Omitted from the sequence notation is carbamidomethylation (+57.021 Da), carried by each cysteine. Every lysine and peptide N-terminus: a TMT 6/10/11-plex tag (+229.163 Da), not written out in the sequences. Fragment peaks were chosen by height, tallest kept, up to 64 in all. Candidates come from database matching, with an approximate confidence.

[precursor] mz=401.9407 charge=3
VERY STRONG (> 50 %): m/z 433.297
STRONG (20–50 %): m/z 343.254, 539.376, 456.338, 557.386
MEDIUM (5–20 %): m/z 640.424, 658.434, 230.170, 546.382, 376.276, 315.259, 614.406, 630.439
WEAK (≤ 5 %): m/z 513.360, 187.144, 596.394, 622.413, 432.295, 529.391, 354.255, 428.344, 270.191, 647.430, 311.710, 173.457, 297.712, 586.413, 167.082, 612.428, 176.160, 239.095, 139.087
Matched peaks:
376.276,y1
433.297,y2
546.382,y3
647.430,y4
343.254,b1
456.338,b2
557.386,b3
658.434,b4
539.376,b3-H2O
640.424,b4-H2O
315.259,a1
428.344,a2
529.391,a3
630.439,a4
230.170,whole tag
Rank 1: LLTTIGK
Assignment confidence: probable, 95%
Competing matches: none found
Modifications: only the fixed ones | Error: -0.1 ppm | Explained intensity: 86% | Cleavages seen: 6 of 6 | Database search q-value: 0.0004 | Observed mass: 1202.800 Da

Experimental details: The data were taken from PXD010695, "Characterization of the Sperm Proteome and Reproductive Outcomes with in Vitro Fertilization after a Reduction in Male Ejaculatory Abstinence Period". Species sampled: Homo sapiens. Conditions of this sample: material: sperm from semen; clinical group: normal. Digestion enzyme: trypsin. Mass spectrometer: Orbitrap Fusion. Fragmentation method: HCD.